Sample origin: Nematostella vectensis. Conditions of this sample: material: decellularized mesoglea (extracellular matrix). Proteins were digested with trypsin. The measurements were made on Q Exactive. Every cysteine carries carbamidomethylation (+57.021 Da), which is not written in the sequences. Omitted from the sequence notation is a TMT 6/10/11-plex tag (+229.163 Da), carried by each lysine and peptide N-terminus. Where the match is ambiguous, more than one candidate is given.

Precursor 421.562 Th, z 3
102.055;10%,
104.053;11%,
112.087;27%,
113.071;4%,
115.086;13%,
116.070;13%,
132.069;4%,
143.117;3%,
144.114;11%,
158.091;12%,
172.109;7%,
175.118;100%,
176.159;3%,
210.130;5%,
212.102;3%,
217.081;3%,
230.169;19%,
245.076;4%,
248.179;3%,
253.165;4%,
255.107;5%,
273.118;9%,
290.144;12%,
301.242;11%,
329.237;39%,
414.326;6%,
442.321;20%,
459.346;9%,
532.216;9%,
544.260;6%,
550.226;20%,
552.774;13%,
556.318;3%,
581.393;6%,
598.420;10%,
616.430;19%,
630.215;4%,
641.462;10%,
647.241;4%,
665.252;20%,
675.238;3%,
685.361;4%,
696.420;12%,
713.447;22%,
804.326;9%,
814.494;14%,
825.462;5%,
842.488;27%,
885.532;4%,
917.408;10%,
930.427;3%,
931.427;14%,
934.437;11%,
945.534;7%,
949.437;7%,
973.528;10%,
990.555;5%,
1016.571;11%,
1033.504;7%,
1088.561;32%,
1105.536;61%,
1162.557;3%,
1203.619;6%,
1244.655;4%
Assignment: VIRDEMDR
Confidence: 0.99
Modified residues: only the fixed ones; Share of listed intensity explained: 65%; Bond coverage: 7 of 7; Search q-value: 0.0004; From protein: Uncharacterized protein (NEMVEDRAFT_v1g246312, A7SN52); Location: 233-240
Ions assigned:
102.055;10% = imm E,
104.053;11% = imm M,
112.087;27% = imm R-NH3,
113.071;4% = ?,
115.086;13% = ?,
116.070;13% = ?,
132.069;4% = ?,
143.117;3% = ?,
144.114;11% = ?,
158.091;12% = y1-NH3+,
172.109;7% = ?,
175.118;100% = y1+,
176.159;3% = ?,
210.130;5% = ?,
212.102;3% = ?,
217.081;3% = int DE-CO,
230.169;19% = intact tag,
245.076;4% = int DE,
248.179;3% = ?,
253.165;4% = ?,
255.107;5% = ?,
273.118;9% = y2-NH3+,
290.144;12% = y2+,
301.242;11% = a1+,
329.237;39% = b1+,
414.326;6% = a2+,
442.321;20% = b2+,
459.346;9% = ?,
532.216;9% = y4-H2O+,
544.260;6% = ?,
550.226;20% = y4+,
552.774;13% = ?,
556.318;3% = ?,
581.393;6% = b3-NH3+,
598.420;10% = b3+,
616.430;19% = ?,
630.215;4% = ?,
641.462;10% = ?,
647.241;4% = y5-H2O+,
665.252;20% = y5+,
675.238;3% = ?,
685.361;4% = ?,
696.420;12% = b4-NH3+,
713.447;22% = b4+,
804.326;9% = y6-NH3+,
814.494;14% = a5+,
825.462;5% = b5-NH3+,
842.488;27% = b5+,
885.532;4% = ?,
917.408;10% = y7-NH3+,
930.427;3% = ?,
931.427;14% = ?,
934.437;11% = y7+,
945.534;7% = a6+,
949.437;7% = ?,
973.528;10% = b6+,
990.555;5% = ?,
1016.571;11% = ?,
1033.504;7% = ?,
1088.561;32% = b7+,
1105.536;61% = ?,
1162.557;3% = ?,
1203.619;6% = ?,
1244.655;4% = ?